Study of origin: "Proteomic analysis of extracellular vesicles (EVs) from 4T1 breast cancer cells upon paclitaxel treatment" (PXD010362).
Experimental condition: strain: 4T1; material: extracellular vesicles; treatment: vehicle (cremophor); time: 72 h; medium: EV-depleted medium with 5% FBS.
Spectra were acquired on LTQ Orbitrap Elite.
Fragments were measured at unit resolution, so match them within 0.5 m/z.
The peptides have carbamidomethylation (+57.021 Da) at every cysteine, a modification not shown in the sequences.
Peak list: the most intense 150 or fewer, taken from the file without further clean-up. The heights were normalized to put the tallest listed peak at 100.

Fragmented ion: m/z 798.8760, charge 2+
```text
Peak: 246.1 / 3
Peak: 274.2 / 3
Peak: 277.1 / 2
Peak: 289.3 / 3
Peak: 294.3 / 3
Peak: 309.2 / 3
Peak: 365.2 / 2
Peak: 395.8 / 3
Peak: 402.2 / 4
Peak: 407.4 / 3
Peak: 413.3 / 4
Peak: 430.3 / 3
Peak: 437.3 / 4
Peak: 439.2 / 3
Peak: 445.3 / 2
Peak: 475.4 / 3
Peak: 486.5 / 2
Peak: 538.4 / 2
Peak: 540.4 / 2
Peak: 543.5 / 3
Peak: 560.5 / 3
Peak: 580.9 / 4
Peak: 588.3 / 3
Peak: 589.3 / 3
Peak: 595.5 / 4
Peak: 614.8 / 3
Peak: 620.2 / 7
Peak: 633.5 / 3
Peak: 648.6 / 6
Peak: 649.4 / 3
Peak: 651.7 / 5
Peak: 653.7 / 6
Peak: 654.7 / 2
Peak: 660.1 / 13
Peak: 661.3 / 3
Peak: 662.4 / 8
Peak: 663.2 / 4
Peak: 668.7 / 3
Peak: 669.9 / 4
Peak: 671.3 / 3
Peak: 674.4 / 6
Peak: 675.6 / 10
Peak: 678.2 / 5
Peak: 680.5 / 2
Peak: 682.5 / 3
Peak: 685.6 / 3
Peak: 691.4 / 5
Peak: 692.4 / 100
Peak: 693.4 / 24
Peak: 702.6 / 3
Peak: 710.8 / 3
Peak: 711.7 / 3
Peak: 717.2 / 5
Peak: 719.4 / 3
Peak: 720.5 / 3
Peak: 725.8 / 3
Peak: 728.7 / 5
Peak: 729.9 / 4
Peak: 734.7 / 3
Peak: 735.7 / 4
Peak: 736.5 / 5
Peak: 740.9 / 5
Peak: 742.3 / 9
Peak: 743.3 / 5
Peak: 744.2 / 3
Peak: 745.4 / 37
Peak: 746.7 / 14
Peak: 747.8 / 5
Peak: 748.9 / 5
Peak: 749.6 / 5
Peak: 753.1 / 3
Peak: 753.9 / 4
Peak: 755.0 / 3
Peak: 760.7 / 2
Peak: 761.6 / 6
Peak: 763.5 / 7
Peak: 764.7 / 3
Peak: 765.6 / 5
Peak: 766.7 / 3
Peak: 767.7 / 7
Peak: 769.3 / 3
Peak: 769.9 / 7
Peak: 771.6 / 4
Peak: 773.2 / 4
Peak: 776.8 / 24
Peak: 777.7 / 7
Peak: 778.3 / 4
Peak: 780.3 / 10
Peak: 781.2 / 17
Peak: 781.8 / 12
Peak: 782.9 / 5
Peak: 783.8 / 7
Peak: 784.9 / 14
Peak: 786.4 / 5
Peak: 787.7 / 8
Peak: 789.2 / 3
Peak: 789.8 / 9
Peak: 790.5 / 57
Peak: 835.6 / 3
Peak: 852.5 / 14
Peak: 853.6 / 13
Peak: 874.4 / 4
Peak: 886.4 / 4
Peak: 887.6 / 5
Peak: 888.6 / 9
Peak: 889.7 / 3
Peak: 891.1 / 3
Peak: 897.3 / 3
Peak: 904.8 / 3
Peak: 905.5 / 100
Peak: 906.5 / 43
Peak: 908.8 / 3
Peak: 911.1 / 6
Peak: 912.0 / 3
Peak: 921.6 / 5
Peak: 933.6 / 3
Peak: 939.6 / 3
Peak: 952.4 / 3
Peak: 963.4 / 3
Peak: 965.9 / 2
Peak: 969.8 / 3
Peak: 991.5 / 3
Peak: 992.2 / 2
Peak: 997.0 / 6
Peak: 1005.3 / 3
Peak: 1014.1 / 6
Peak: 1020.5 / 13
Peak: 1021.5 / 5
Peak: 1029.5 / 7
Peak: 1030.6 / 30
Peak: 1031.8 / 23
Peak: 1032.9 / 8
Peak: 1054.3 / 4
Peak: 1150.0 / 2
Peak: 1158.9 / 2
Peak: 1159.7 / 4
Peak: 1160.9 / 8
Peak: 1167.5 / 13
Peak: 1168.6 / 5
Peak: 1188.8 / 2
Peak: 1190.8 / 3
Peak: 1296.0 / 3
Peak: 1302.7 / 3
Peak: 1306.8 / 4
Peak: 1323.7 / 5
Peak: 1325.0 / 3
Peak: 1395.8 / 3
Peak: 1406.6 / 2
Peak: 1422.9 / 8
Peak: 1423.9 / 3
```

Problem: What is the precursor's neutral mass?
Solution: Computed: 1595.737 Da. Method: (m/z − 1.00728) × 2.

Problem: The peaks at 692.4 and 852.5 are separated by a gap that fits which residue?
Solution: The gap is 160.1, which matches cysteine (C) with carbamidomethylation, residue mass 160.0.

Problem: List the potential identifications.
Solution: CLRFDCPPNYVR, firm, 99%

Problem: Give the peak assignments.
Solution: [(246.1, "a2"), (402.2, "a3"), (413.3, "b3-NH3"), (430.3, "b3"), (437.3, "y3"), (662.4, "y10^2+ or b10^2+"), (674.4, "b5-H2O"), (692.4, "b5"), (693.4, "b5 M+1"), (745.4, "y6"), (789.8, "prec-H2O^2+"), (852.5, "b6"), (905.5, "y7"), (906.5, "y7 M+1"), (1020.5, "y8"), (1021.5, "y8 M+1"), (1167.5, "y9"), (1168.6, "y9 M+1")]

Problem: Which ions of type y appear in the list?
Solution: y3, y6, y7, y8 and y9.

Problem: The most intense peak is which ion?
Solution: Ion: b5. m/z: 692.4. Corresponds to the first 5 residues (CLRFD), charge 1+.

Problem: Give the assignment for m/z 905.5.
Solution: The annotation at m/z 905.5 is y7, which stands for the last 7 residues (CPPNYVR), charge 1+.